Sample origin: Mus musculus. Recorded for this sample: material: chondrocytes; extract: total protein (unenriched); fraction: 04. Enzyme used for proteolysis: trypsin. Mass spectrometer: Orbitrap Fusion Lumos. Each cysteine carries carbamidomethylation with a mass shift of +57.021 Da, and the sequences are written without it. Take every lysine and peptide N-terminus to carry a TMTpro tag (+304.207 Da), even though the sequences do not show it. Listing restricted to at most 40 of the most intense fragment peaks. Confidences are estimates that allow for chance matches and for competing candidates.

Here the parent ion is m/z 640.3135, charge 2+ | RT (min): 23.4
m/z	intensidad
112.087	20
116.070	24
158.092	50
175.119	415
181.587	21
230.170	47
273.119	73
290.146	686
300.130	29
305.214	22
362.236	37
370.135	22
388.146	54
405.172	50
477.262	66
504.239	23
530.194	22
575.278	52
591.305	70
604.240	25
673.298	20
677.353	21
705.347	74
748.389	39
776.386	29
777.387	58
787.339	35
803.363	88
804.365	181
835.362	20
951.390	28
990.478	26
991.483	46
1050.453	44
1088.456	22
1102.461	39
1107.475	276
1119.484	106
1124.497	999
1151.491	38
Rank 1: GDNNAVDDR
Match confidence: 99%
Formula: C44[13C]7H83N15[15N]2O21 | Theoretical neutral mass: 1278.6125 Da | Mass error: -0.0 ppm | Organism: Mus musculus | Precursor neutral mass: 1278.612 Da | Order not shown by the fragments: none
Fragment matches: 112.087 -> imm(R-NH3); 158.092 -> y1-NH3; 175.119 -> y1; 273.119 -> y2-NH3; 290.146 -> y2; 300.130 -> NNA internal; 305.214 -> tag ion; 362.236 -> b1; 388.146 -> y3-NH3; 405.172 -> y3; 477.262 -> b2; 504.239 -> y4; 575.278 -> y5; 591.305 -> b3; 677.353 -> a4; 705.347 -> b4; 748.389 -> a5; 776.386 -> b5; 803.363 -> y7; 990.478 -> b7